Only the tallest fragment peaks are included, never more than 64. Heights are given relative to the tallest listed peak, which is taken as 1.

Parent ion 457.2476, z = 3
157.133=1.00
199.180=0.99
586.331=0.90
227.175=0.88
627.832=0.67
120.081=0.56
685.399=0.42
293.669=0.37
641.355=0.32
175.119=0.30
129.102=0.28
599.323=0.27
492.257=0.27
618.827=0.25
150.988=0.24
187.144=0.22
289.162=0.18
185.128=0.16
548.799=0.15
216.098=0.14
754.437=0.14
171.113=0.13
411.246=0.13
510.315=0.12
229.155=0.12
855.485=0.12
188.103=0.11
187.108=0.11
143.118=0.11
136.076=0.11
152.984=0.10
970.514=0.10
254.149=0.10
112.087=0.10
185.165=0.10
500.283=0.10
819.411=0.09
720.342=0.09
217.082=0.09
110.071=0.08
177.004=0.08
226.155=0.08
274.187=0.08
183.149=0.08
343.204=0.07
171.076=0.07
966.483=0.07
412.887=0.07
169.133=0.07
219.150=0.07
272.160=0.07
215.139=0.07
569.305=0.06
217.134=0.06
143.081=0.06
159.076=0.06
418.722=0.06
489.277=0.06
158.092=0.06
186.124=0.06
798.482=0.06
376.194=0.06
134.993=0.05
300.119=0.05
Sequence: AINTDTIMVHVR
Confidence: 99%
Modifications: none; Bonds covered: 9 of 11; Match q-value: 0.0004; Protein: Stage 0 sporulation protein A homolog (phoP_1, C7G8Z4); Precursor neutral mass: 1368.721 Da; Residues the ladder does not order: A1-I2, N3-T4
Fragment assignments:
- 175.12: y1
- 274.19: y2
- 411.25: y3
- 510.32: y4
- 641.36: y5
- 754.44: y6
- 855.49: y7
- 970.51: y8
- 185.13: b2
- 158.09: y1-NH3
- 157.13: a2
- 110.07: imm. H
- 112.09: imm. R-NH3

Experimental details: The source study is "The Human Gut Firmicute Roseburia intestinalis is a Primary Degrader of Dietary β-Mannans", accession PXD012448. The sample under study is from Roseburia intestinalis L1-82. Conditions of this sample: strain: L1-82; genome: PRJNA30005; medium: YCFA with 0.5% acetylated galactoglucomannan; time: mid-exponential phase. Peptides were produced with trypsin as the protease. How were the spectra acquired? On Q Exactive, using HCD.